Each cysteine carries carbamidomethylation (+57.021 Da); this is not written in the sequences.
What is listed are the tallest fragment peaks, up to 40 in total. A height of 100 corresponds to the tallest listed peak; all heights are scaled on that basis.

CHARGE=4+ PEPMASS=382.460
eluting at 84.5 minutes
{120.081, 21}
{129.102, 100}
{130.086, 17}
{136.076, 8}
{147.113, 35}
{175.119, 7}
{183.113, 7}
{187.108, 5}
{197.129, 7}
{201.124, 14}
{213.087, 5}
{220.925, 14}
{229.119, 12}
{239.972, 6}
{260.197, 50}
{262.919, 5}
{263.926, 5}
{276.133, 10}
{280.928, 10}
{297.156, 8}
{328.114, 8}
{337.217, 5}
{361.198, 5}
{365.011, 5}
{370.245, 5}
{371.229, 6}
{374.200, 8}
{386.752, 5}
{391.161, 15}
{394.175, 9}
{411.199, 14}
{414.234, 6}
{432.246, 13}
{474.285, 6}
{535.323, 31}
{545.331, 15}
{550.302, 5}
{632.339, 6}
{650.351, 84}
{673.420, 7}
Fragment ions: y1 at 147.113, y2 at 260.197, y4 at 432.246, y5 at 545.331, y6 at 673.420, y6²⁺ at 337.217, y7²⁺ at 386.752, y10²⁺ at 550.302, y1-H2O at 129.102, y1-NH3 at 130.086, y4-H2O at 414.234, b3-NH3 at 297.156, b4-NH3 at 411.199, internal PDD at 328.114
What it could be:
1) QGKNPDDVKIGDLK (99%)
Calculated monoisotopic mass: 1525.8100 Da
Bonds covered: 7 of 13
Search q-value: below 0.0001
Precursor neutral mass: 1525.811 Da
Order taken from the database: Q1-N4, P5-D7, G11-D12

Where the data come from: Taxon: Staphylococcus aureus. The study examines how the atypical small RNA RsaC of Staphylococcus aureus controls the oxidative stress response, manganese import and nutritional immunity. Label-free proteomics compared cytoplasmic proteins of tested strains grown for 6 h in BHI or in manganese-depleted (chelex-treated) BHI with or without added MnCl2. Recorded for this sample: material: cytoplasmic proteins; method: label-free nanoLC-MS/MS. Protease used: trypsin.